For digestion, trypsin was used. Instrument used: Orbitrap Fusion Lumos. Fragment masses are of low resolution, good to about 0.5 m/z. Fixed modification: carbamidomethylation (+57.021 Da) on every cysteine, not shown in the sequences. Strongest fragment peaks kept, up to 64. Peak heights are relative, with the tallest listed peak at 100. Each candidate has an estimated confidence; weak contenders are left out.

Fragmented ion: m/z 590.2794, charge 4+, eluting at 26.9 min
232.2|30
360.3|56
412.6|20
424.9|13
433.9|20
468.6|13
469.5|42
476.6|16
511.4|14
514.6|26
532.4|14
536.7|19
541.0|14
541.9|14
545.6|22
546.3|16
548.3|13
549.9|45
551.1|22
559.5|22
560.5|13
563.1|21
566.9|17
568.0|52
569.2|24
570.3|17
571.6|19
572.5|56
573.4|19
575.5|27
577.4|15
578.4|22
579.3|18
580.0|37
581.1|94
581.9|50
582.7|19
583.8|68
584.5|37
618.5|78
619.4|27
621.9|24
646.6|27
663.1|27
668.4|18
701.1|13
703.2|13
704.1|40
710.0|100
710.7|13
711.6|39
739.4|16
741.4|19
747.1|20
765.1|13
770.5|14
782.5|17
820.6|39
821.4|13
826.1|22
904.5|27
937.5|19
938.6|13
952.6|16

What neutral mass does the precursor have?
Subtract 1.00728 from the m/z and multiply the result by 4: 2357.088 Da.

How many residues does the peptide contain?
A total of 20 residues.

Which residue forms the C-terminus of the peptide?
R = arginine.

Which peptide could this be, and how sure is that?
HIRDSVSAAWHTYDTDRDGR, probability 99%

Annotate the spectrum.
232.2 is y2, 360.3 is y6++, 433.9 is b8++, 469.5 is b9++, 549.9 is y9++, 581.1 is b15+++, 618.5 is y10++ or y5, 710.0 is b18+++, 711.6 is y11++, 747.1 is y12++, 782.5 is y13++, 820.6 is b14++, 826.1 is y14++, 937.5 is b9, 938.6 is b9 M+1

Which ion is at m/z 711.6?
The ion y11++ gives the peak at m/z 711.6; it corresponds to the last 11 residues (WHTYDTDRDGR), charge 2+.

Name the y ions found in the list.
y2, y6, y9, y11, y12, y13 and y14.